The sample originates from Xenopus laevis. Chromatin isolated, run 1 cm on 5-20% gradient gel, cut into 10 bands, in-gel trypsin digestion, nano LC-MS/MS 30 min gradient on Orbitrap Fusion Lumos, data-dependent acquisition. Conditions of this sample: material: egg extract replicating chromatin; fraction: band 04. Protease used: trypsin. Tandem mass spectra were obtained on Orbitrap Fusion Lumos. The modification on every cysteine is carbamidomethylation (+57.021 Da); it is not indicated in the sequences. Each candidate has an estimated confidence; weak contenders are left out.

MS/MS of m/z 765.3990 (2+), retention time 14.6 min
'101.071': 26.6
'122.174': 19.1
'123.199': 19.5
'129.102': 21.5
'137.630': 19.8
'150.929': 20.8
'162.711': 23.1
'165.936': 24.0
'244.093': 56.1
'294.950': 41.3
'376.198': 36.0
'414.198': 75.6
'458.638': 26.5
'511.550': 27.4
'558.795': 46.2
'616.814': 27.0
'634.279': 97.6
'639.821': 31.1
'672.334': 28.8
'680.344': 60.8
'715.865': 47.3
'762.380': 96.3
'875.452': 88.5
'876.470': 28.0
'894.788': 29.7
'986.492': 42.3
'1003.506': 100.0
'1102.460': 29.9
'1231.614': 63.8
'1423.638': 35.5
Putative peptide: VAQDIQLKEESNR
Confidence in the match: confident, 99%
PTMs: none; Calculated monoisotopic mass: 1528.7845 Da; Backbone bonds with an ion: 9 of 12; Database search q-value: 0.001; Neutral mass: 1528.783 Da; Residues the ladder does not order: S11-R13
Assignments:
  101.071 imm(Q)
  244.093 int. QD
  376.198 y3
  414.198 b4
  558.795 y9(2+)
  634.279 y5
  680.344 y11(2+)
  715.865 y12(2+)
  762.380 y6
  875.452 y7
  986.492 y8-NH3
  1003.506 y8
  1231.614 y10